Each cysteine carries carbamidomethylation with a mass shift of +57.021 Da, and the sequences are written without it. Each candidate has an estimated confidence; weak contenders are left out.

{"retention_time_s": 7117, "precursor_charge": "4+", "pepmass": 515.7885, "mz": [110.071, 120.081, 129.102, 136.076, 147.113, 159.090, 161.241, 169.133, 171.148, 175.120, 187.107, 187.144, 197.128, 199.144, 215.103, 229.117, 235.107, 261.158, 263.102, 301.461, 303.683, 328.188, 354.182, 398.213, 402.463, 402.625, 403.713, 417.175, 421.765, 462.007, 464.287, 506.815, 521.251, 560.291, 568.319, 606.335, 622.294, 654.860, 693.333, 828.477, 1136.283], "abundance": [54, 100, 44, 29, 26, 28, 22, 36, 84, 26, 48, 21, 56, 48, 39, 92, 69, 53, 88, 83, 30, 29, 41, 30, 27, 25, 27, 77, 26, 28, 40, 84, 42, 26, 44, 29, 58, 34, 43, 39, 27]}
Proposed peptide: IDVVPVEPHFVFLGIHGGK 99%
Cleavages seen: 9 of 18; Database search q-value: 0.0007; Precursor neutral mass: 2059.125 Da; Order taken from the database: I1-D2, V4-E7, H9-V11, F12-L13, G14-I15
Marked peaks: [(110.071, "imm. H"), (120.081, "imm. F"), (129.102, "y1-H2O+"), (147.113, "y1+"), (187.107, "y2-NH3+"), (229.117, "b2+"), (261.158, "y3+"), (328.188, "b3+"), (398.213, "y4+"), (568.319, "y6+"), (606.335, "y11++"), (654.860, "y12++"), (828.477, "y8+")]

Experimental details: Sample from Sus scrofa domesticus. Enzyme: trypsin. The mass spectrometer used was Q Exactive HF, with HCD as the fragmentation method.